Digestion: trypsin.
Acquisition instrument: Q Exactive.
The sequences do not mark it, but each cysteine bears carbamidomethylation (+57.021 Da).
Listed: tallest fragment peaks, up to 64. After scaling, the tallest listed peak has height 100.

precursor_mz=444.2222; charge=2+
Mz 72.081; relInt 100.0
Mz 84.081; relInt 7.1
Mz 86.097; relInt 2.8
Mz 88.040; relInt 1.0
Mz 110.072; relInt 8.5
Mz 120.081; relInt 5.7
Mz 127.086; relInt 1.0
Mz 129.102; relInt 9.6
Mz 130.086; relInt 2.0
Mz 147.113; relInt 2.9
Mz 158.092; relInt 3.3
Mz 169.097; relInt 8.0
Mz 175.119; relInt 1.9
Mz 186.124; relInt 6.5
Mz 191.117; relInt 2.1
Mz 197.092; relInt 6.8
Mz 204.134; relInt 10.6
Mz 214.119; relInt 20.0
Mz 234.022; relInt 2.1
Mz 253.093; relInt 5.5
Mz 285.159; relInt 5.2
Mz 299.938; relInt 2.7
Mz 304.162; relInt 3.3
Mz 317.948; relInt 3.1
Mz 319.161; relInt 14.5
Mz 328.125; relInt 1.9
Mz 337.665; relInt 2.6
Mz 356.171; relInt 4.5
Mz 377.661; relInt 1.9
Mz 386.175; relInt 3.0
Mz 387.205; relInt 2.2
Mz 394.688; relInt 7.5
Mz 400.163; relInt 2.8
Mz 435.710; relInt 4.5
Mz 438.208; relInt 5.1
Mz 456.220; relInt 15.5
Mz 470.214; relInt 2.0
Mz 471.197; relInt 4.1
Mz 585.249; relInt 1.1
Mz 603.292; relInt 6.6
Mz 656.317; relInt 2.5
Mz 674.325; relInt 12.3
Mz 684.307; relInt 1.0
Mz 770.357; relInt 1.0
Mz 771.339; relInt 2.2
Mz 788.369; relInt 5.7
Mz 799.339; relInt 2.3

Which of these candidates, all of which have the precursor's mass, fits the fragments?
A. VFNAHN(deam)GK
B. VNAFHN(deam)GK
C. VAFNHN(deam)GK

It is B, VNAFHN(deam)GK. The b and y ion matches total 7 for A, 12 for B and 7 for C.

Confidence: 0.99
Peak assignments:
- 72.081: V immonium
- 84.081: K-NH3 immonium
- 110.072: H immonium
- 120.081: F immonium
- 129.102: y1-H2O
- 130.086: y1-NH3
- 147.113: y1
- 186.124: a2
- 197.092: b2-NH3
- 204.134: y2
- 214.119: b2
- 253.093: int HN(deam)
- 285.159: b3
- 319.161: y3
- 337.665: y6^2
- 356.171: int AFH
- 386.175: y7-NH3^2
- 394.688: y7^2
- 400.163: int FHN(deam)
- 435.710: prec-NH3^2
- 438.208: y4-H2O
- 456.220: y4
- 470.214: int NAFH
- 471.197: int AFHN(deam)
- 603.292: y5
- 656.317: a6
- 674.325: y6
- 684.307: b6
- 771.339: y7-NH3
- 788.369: y7